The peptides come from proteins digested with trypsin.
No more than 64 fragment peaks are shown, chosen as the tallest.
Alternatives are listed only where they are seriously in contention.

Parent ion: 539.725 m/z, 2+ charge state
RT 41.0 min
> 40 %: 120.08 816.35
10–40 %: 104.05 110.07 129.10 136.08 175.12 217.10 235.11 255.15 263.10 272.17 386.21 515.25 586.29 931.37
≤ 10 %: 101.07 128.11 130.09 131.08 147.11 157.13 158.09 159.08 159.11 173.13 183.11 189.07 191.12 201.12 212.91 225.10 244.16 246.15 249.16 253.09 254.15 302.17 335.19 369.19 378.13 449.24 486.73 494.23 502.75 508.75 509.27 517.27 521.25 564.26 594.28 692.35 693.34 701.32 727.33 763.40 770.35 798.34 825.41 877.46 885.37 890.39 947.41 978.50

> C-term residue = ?
Arginine, i.e. R.

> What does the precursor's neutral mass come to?
First m/z − 1.00728, then × 2: 1077.435 Da.

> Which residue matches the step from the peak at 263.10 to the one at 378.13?
Measured gap 115.03 versus residue mass 115.03: a match to serine (S) with formylation.

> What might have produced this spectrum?
1) FDS(fo)DAENPR (confidence 0.90)

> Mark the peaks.
175.12 y1+ | 272.17 y2+ | 386.21 y3+ | 515.25 y4+ | 586.29 y5+ | 701.32 y6+ | 816.35 y7+ | 931.37 y8+ | 263.10 b2+ | 378.13 b3+ | 158.09 y1-NH3+ | 255.15 y2-NH3+ | 369.19 y3-NH3+ | 798.34 y7-H2O+ | 235.11 a2+ | 120.08 Imm-F

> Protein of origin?
H-2 class I histocompatibility antigen, D-B alpha chain (H2-D1, P01899), residues 60 to 68; it is shared, with other genes numbering 28.

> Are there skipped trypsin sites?
It has none.